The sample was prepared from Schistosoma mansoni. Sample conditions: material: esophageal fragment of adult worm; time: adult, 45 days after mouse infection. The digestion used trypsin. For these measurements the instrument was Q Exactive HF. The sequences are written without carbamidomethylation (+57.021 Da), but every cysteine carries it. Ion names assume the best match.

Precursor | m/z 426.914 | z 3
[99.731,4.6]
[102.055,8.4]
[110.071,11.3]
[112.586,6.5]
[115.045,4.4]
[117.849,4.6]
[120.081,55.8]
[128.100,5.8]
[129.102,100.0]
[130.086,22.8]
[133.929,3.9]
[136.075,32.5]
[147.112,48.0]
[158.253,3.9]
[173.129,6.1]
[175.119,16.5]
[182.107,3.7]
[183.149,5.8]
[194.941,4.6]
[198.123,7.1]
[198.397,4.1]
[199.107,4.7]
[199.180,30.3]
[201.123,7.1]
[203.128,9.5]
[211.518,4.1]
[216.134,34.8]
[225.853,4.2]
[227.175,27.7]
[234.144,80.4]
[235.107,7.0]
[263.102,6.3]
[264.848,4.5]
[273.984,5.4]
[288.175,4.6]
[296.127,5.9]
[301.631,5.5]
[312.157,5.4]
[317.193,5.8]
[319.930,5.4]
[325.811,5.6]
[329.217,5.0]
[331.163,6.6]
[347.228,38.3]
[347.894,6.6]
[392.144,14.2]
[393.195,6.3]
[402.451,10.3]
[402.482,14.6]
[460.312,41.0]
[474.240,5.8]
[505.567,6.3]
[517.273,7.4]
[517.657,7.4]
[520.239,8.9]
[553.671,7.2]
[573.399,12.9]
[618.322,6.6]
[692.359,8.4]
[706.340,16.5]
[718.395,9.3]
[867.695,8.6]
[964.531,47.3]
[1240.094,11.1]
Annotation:
147.11 y1 +K
234.14 y2 +S
347.23 y3 +L
460.31 y4 +I
573.40 y5 +I
964.53 y8 +DFE
706.34 b6
129.10 y1-18
130.09 y1-17
216.13 y2-18
329.22 y3-18
173.13 LS-28 internal
199.18 II-28 internal
201.12 LS internal
227.18 II internal
235.11 DF-28 internal
263.10 DF internal
331.16 SKD internal
392.14 DFE internal
520.24 KDFE internal
102.06 imm. E
120.08 imm. F
Best match: VSKDFEIILSK (prob. 0.99)
Mods: none; Elemental formula: C59H99N13O18; Cleavages seen: 6 of 10; Residues the ladder does not order: V1-K3, D4-E6